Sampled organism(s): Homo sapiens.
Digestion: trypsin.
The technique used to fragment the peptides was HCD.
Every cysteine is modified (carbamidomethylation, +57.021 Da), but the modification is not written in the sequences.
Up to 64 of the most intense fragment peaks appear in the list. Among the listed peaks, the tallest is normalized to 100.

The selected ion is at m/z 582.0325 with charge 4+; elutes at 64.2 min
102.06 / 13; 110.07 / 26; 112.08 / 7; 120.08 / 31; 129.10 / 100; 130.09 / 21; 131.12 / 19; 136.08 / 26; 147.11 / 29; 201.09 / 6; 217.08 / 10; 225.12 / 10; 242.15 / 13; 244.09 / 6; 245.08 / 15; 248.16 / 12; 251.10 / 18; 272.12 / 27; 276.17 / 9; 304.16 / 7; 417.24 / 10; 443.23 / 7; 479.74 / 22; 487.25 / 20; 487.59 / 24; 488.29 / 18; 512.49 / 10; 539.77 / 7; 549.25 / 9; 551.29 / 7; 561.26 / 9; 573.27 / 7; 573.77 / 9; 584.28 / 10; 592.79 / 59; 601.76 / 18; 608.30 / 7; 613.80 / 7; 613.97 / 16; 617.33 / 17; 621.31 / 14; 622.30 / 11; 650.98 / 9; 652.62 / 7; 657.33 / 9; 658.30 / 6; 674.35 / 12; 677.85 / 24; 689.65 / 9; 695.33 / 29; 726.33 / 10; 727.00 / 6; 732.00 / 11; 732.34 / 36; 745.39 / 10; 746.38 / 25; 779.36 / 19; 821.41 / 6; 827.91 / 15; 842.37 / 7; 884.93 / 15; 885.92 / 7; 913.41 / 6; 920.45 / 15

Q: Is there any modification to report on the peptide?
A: None.

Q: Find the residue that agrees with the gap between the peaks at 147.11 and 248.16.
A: Gap 101.05: threonine (T), residue mass 101.05.

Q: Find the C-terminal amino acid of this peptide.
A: Lysine, written K.

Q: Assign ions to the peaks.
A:
147.11,y1
248.16,y2
539.77,y9++
621.31,y10++
677.85,y11++
746.38,y12++
827.91,y13++
884.93,y14++
920.45,y15++
613.97,y15+++
695.33,y17+++
242.15,b2
727.00,b18+++
129.10,y1-H2O
130.09,y1-NH3
225.12,b2-NH3
102.06,imm(E)
110.07,imm(H)
136.08,imm(Y)

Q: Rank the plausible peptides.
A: LQDEANYHLYGSRMDRQTK 99%

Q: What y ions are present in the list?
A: y1, y2, y9, y10, y11, y12, y13, y14, y15 and y17.

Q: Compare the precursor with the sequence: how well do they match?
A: theoretical_mz=582.0315; error=+1.8 ppm.

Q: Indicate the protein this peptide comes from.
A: Receptor-interacting serine/threonine-protein kinase 1 (RIPK1, Q13546), residues 378 to 396.

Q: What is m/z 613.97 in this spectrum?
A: For m/z 613.97, the assignment is y15+++: the last 15 residues (ANYHLYGSRMDRQTK), charge 3+.